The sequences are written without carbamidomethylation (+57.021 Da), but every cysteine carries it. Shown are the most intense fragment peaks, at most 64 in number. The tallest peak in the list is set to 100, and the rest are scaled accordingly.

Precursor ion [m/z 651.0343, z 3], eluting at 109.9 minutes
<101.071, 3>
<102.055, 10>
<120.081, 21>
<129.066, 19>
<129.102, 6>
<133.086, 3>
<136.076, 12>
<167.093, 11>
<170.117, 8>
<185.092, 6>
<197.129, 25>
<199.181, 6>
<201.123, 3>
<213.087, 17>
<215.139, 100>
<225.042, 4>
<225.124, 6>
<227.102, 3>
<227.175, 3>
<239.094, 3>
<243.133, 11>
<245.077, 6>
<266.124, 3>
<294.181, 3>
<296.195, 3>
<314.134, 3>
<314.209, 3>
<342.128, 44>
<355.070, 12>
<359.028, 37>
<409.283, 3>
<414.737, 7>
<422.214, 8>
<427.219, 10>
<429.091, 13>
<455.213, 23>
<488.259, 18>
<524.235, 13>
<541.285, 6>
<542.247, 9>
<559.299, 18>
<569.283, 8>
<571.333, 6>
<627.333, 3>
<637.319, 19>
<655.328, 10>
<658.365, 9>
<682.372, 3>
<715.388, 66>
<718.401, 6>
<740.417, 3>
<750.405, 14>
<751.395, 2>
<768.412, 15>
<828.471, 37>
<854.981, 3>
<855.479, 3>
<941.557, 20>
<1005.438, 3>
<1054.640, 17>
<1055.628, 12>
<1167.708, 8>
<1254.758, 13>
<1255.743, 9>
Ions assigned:
a2	215.14
y7	715.39
PDE internal	342.13
y8	828.47
b4	455.21
imm(F)	120.08
y9	941.56
y5	559.30
y4	488.26
y10	1054.64
PD internal	213.09
y12	1254.76
b2	243.13
PDEISI internal	655.33
a1	102.06
a4	427.22
PDEIS internal	542.25
y6	658.37
y11	1167.71
y8^2+	414.74
DE internal	245.08
b2-H2O	225.12
PD-CO internal	185.09
IL-CO internal	199.18
IL internal	227.18
y16^2+ isotope	855.48
ISI-H2O internal	296.20
IS internal	201.12
ISI internal	314.21
y16^2+	854.98
Peptide call: EIPDEISILLLGVAHFKG, probability 99%
PTMs: none
Elemental formula: C91H147N21O26
Calculated monoisotopic mass: 1950.0826 Da
Bonds covered: 11 of 17
Species: Homo sapiens
Observed mass: 1950.081 Da
Residues the ladder does not order: E1-I2, P3-D4, E5-I6, H15-G18

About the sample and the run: Sample: Homo sapiens. Experimental condition: material: cerebrospinal fluid; method: label-free nanoLC-MS/MS, Q Exactive DDA Top12. Fragmentation type: HCD.